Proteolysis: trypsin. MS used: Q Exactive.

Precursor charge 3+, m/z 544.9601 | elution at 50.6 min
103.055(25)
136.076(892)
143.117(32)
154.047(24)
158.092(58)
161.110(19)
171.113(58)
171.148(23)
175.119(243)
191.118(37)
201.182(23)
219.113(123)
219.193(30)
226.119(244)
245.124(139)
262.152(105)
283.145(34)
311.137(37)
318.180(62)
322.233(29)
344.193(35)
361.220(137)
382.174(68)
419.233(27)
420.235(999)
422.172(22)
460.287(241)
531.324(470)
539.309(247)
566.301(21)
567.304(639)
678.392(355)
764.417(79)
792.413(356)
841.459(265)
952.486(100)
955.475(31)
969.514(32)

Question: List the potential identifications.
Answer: [+304.2054]-DFPQYFAVVSR - 99%

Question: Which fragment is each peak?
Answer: 136.08 immonium Y | 143.12 AV-CO internal | 158.09 y1-NH3 | 171.11 AV internal | 175.12 y1 | 191.12 FA-CO internal | 219.11 FA internal | 226.12 PQ internal | 245.12 y2-NH3 | 262.15 y2 | 283.15 YF-CO internal | 311.14 YF internal | 318.18 FAV internal | 344.19 y3-NH3 | 361.22 y3 | 382.17 YFA internal | 420.24 b1 | 460.29 y4 | 531.32 y5 | 539.31 a2 | 567.30 b2 | 678.39 y6 | 792.41 b4 | 841.46 y7 | 952.49 y8-NH3 | 955.48 b5 | 969.51 y8

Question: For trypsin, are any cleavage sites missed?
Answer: Missed cleavages: none.